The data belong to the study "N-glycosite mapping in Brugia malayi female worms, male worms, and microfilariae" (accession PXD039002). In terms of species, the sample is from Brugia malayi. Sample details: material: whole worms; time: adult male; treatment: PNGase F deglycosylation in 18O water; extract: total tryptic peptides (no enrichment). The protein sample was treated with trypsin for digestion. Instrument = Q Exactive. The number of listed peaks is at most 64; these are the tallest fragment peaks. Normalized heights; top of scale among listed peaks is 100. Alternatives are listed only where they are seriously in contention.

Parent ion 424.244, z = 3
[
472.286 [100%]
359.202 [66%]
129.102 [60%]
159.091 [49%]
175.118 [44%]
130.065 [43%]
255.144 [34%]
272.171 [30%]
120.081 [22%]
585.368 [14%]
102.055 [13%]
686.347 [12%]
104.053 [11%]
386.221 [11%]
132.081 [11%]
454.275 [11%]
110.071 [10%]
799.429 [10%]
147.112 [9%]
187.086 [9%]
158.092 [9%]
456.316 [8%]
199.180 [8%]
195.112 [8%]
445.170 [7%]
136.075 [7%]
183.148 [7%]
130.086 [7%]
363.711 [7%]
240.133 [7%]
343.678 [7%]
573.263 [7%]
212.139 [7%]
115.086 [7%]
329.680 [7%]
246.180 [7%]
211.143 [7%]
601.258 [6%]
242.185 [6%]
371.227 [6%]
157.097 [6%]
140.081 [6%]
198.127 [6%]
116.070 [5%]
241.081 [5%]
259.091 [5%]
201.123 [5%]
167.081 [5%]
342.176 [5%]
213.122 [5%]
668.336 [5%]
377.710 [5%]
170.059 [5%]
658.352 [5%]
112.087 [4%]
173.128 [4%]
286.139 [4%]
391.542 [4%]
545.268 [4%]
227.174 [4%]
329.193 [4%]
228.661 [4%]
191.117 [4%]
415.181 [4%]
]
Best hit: LKEEWLLSPR (high)
Formula: C59H95N15O16; Monoisotopic mass: 1269.7081 Da; Backbone bonds with an ion: 7 of 9; Measured neutral mass: 1269.710 Da
Assigned peaks: immonium E = 102.055, immonium R-NH3 = 112.087, y1-NH3 = 158.092, immonium W = 159.091, int LS-CO = 173.128, y1 = 175.118, int LL-CO = 199.180, int LS = 201.123, int LL = 227.174, int EE-H2O = 241.081, b2 = 242.185, y2-NH3 = 255.144, int EE = 259.091, y2 = 272.171, y3-NH3 = 342.176, b5^2+ = 343.678, y3 = 359.202, b3 = 371.227, int EEW = 445.170, y4-H2O = 454.275, y4 = 472.286, int KEEW = 573.263, y5 = 585.368, a5 = 658.352, b5-H2O = 668.336, b5 = 686.347, b6 = 799.429